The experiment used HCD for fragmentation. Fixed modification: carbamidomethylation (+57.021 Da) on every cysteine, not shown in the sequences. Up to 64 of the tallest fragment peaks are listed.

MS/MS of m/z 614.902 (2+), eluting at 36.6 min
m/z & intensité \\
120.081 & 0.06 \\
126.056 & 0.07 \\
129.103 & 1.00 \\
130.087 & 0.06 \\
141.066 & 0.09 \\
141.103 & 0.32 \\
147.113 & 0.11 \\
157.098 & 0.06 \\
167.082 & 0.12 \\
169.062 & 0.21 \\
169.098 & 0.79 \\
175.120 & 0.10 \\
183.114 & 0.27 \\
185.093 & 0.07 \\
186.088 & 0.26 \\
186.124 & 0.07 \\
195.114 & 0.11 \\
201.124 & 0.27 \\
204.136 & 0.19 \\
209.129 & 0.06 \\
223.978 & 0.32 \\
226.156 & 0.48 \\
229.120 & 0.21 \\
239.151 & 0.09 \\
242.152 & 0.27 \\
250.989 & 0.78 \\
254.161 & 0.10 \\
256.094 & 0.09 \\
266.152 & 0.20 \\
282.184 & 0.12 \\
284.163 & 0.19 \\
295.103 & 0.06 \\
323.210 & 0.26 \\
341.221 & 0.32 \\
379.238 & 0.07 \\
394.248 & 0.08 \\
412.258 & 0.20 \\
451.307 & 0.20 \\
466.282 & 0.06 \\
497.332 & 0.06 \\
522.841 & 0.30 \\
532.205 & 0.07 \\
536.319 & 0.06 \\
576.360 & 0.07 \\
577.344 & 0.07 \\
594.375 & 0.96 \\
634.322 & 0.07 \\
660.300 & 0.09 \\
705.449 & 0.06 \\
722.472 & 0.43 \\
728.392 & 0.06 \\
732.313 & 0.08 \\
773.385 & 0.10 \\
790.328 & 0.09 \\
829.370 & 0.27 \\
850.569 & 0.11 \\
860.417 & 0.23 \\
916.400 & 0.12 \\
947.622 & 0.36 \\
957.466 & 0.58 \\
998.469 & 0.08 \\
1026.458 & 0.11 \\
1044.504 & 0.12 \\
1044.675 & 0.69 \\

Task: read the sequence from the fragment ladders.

Precursor: m/z 614.902; charge: 2+; neutral mass: 1227.789 Da.

From a start of water plus a proton (19.018), the y ions read from the C-terminal end:
y1 147.113: +128.095 = K
y3 341.221: +194.108 = possibly P + P
y5 594.375: +253.154 = possibly P + R (order not shown)
y6 722.472: +128.097 = K
y7 850.569: +128.097 = K
y8 947.622: +97.053 = P
y9 1044.675: +97.053 = P
Delta mass, final y ion to intact peptide (MH+): 184.12 = possibly A + L/I (order not shown)

Series: b; read from: N-terminus; start: a proton (1.007):
b? 282.184: +281.177 = residues left unassigned
b? 379.238: +97.054 = P

Sequence with mass gaps: <184.12>PPKK<253.154><194.108>K.

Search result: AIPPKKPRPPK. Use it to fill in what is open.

184.12 Da is AI, whose residues add up to 184.121.
253.154 Da is PR, whose residues add up to 253.154.
194.108 Da is PP, whose residues add up to 194.106.
Its calculated mass is 1227.782 Da, and the precursor gives 1227.789.

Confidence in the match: near certain, 99%
Identified fragments: 129.103: y1-H2O; 594.375: y5; 1044.675: y9; 226.156: y2-H2O; 722.472: y6; 947.622: y8; 341.221: y3; 522.841: y9(2+); 323.210: y3-H2O; 451.307: internal PPKK; 282.184: b3; 147.113: y1; 850.569: y7; 577.344: y5-NH3; 379.238: b4; 705.449: y6-NH3; 130.087: y1-NH3